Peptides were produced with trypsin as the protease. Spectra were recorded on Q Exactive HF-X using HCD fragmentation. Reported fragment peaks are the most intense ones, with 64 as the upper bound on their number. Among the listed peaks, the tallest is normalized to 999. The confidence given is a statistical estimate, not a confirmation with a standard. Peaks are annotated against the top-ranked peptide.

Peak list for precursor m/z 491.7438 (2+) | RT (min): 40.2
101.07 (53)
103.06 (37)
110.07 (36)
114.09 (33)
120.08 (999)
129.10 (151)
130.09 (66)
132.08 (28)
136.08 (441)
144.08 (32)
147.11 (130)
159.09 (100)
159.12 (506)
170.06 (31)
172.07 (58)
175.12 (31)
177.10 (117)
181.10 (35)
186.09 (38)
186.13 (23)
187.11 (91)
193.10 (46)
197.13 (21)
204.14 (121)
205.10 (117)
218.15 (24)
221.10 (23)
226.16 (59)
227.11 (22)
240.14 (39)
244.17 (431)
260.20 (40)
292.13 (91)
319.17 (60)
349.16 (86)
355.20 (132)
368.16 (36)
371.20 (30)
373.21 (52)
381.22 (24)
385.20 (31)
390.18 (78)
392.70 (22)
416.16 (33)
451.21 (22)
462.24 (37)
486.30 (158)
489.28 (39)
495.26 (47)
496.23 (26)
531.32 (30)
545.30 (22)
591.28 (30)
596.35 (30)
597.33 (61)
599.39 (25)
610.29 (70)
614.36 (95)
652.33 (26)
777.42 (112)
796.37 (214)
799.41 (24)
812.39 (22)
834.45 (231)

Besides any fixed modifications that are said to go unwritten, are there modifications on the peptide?
No.

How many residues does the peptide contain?
Length: 8 residues.

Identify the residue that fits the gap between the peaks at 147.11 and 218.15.
The distance between the peaks is 71.04, which fits the residue mass of alanine (A), 71.04.

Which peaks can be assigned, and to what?
y1 (147.11) | y2 (218.15) | y3 (381.22) | y4 (495.26) | y5 (610.29) | y6 (796.37) | b2 (187.11) | y1-18 (129.10) | y1-17 (130.09) | y6-17(2+) (390.18) | a2 (159.12) | NYA internal (349.16) | WDN internal (416.16) | imm. Y (136.08) | imm. W (159.09)

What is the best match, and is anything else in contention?
- SVWDNYAK (99%)
Further peaks fit a co-eluting peptide: FGYQIEPK, 2+, precursor 491.26. Ions: b2 (205.10) | y2 (244.17) | b3 (368.16) | y3 (373.21) | y4 (486.30) | y5 (614.36) | y6 (777.42) | y7 (834.45)